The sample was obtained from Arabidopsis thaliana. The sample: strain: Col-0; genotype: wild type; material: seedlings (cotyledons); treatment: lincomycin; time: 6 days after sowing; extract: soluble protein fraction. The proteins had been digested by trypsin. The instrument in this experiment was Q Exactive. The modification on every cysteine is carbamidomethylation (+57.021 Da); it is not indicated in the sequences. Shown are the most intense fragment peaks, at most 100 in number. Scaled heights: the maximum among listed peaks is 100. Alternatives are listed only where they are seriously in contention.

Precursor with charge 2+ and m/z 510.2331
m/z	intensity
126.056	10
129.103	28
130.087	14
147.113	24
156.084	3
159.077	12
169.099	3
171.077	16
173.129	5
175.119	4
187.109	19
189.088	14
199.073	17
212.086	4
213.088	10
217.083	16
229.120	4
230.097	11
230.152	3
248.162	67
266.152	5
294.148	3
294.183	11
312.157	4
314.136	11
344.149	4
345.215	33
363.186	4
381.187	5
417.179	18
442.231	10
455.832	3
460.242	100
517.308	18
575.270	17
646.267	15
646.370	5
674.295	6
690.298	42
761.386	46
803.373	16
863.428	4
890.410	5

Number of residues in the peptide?
The peptide is 9 residues long.

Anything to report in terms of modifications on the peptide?
No modification to report.

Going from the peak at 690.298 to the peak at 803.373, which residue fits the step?
The interval measures 113.075 and matches leucine or isoleucine (L/I), residue mass 113.084.

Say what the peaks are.
ion	m/z
y4	460.242
y2	248.162
y6	690.298
y1-H2O	129.103
y1	147.113
y5	575.270
b2-H2O	199.073
b2	217.083
y7	803.373
a2	189.088
y1-NH3	130.087
int PDT	314.136
y4-H2O	442.231
int DP	213.088
y8	890.410
int LD	229.120
b3-H2O	312.157
y3	363.186
int LDD	344.149
y2-H2O	230.152

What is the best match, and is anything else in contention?
ESLDDPDTK, near certain, 99%

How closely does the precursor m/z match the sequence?
The theoretical m/z is 510.2300, which gives an error of +6.0 ppm.

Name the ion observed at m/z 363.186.
At m/z 363.186 the ion is y3, which denotes the last 3 residues (DTK), charge 1+.

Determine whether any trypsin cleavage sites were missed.
There are none.

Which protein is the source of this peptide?
Citrate synthase 1, peroxisomal (CSY1, Q9LXS7), residues 447 to 455 (shared; other genes: 7).